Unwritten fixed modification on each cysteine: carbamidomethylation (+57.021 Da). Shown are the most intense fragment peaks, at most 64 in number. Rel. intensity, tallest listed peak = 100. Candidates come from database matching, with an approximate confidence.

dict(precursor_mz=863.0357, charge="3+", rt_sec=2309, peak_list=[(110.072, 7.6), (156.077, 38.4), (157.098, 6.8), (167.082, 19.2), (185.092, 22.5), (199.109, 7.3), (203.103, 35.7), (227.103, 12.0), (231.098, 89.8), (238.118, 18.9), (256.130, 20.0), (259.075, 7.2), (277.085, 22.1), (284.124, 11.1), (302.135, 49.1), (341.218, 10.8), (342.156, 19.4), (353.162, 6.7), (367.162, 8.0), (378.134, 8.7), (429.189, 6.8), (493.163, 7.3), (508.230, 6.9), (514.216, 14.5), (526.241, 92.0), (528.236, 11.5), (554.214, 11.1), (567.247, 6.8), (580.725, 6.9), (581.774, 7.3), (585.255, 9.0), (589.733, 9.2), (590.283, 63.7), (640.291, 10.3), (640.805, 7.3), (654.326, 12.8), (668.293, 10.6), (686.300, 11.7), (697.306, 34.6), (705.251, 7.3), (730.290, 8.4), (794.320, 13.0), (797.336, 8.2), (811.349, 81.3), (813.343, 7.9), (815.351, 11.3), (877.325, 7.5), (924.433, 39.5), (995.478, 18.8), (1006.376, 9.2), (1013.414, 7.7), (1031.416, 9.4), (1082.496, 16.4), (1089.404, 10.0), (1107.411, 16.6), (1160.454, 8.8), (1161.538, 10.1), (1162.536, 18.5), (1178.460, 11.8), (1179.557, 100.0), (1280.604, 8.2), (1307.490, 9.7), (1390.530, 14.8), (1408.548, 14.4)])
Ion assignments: 156.077 -> y1 +H, 342.156 -> y2 +W, 429.189 -> y3 +S, 526.241 -> y4 +P, 640.291 -> y5 +N, 697.306 -> y6 +G, 811.349 -> y7 +N, 924.433 -> y8 +I, 995.478 -> y9 +A, 1082.496 -> y10 +S, 1179.557 -> y11 +P, 590.283 -> y11++, 1280.604 -> y12 +T, 640.805 -> y12++, 231.098 -> b2 +TE, 302.135 -> b3 +A, 528.236 -> b5 +PE, 585.255 -> b6 +G, 686.300 -> b7 +T, 815.351 -> b8 +E, 1031.416 -> b10 +SE, 1178.460 -> b11 +M(+15.99), 1307.490 -> b12 +E, 1408.548 -> b13 +T, 508.230 -> y4-H2O, 794.320 -> y7-NH3, 1161.538 -> y11-H2O, 1162.536 -> y11-NH3, 581.774 -> y11-NH3++, 284.124 -> b3-H2O, 567.247 -> b6-H2O, 668.293 -> b7-H2O, 797.336 -> b8-H2O, 1013.414 -> b10-H2O, 1160.454 -> b11-H2O, 1390.530 -> b13-H2O, 203.103 -> a2, 157.098 -> internal PS-CO, 167.082 -> internal PS-H2O, 185.092 -> internal PS, 199.109 -> internal TP, 227.103 -> internal PE, 238.118 -> internal PSA-H2O, 256.130 -> internal PSA, 259.075 -> internal EM(+15.99)-H2O, 277.085 -> internal EM(+15.99), 378.134 -> internal M(+15.99)ET, 493.163 -> internal ESEM(+15.99), 514.216 -> internal PEGTE, 110.072 -> immonium H
Candidates, best first:
1) TEAPEGTESEM(+15.99)ETPSAINGNPSWH [99%]
Formula: C107H159N29O44S | Monoisotopic mass: 2586.0816 Da | Source protein: Bcl-2-like protein 1 (BCL2L1, Q07817) | Position in protein: 35-58 | Protein's organism: Homo sapiens | Residues the ladder does not order: T1-E2, P4-E5, S9-E10

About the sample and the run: This one is from Homo sapiens. Fragmentation mode: HCD.